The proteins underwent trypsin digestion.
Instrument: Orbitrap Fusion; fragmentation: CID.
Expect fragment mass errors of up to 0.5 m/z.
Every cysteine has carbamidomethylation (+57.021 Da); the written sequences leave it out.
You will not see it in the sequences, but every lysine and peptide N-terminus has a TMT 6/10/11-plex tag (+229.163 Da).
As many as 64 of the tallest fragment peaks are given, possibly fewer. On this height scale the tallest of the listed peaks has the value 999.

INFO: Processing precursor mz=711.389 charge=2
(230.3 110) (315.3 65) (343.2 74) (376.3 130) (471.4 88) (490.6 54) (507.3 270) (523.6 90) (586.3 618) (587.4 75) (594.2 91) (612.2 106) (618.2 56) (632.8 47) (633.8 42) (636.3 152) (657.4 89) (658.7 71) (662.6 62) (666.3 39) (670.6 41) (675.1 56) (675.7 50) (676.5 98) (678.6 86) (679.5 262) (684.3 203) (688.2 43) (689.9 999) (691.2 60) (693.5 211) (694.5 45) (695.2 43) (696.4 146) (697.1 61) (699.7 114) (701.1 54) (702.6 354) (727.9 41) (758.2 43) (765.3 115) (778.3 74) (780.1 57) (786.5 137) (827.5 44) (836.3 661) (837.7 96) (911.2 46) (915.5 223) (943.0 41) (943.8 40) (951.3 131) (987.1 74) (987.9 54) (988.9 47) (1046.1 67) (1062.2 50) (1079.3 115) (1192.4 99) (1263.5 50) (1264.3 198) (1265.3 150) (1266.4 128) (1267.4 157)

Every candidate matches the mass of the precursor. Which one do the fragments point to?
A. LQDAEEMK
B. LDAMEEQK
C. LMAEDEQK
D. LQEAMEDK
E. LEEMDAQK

A, which is LQDAEEMK. Matched b and y ions per candidate: 14 for A, 5 for B, 5 for C, 6 for D and 4 for E.

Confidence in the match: 0.99
Annotated peaks: 315.3 [a1+] | 343.2 [b1+] | 376.3 [y1+] | 471.4 [b2+] | 507.3 [y2+] | 586.3 [b3+] | 587.4 [b3+ isotope] | 618.2 [y3-H2O+] | 636.3 [y3+] | 657.4 [b4+] | 702.6 [parent-H2O++] | 765.3 [y4+] | 786.5 [b5+] | 836.3 [y5+] | 915.5 [b6+] | 951.3 [y6+] | 1079.3 [y7+]